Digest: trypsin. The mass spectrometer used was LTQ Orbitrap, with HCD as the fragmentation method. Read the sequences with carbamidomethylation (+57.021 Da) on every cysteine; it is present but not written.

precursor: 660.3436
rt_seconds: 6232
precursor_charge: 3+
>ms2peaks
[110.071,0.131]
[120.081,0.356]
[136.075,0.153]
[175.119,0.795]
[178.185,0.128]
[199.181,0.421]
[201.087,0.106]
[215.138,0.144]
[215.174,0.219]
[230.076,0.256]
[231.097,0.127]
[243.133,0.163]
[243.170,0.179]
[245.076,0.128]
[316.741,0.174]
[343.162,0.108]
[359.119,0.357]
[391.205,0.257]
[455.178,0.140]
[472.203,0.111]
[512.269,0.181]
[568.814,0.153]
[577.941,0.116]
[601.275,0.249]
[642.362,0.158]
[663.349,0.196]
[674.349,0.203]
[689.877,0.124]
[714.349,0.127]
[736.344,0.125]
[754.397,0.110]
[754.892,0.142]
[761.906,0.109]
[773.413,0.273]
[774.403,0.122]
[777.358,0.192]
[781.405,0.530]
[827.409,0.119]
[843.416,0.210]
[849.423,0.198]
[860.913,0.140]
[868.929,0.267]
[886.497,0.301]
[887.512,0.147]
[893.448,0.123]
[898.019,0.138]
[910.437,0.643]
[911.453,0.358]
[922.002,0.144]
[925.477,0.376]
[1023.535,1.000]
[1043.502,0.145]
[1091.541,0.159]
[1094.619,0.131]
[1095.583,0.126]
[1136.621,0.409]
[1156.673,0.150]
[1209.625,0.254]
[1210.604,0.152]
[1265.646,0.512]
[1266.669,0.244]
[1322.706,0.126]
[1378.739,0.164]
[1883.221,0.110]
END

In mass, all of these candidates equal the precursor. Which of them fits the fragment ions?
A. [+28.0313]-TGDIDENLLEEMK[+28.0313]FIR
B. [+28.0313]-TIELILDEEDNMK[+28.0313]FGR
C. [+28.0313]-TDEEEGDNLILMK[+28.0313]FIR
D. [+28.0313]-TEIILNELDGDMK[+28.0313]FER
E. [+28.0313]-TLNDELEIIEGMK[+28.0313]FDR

Answer E: [+28.0313]-TLNDELEIIEGMK[+28.0313]FDR.

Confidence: probable, 90%
Matched peaks: y1 (175.119), y6 (781.405), y6 2+ (391.205), y7 (910.437), y8 (1023.535), y8 2+ (512.269), y9 (1136.621), y9 2+ (568.814), y10 (1265.646), y11 (1378.739), y11 2+ (689.877), y12 2+ (754.397), y14 2+ (868.929), y15 2+ (925.477), b2 (243.170), b5 (601.275), b7 (843.416), a2 (215.174), internal EL-CO (215.138), internal ND (230.076), internal EL (243.133), internal DE (245.076), internal LND (343.162), internal NDE (359.119), internal LNDE (472.203), imm. F (120.081), y12 2+ M+1 (754.892)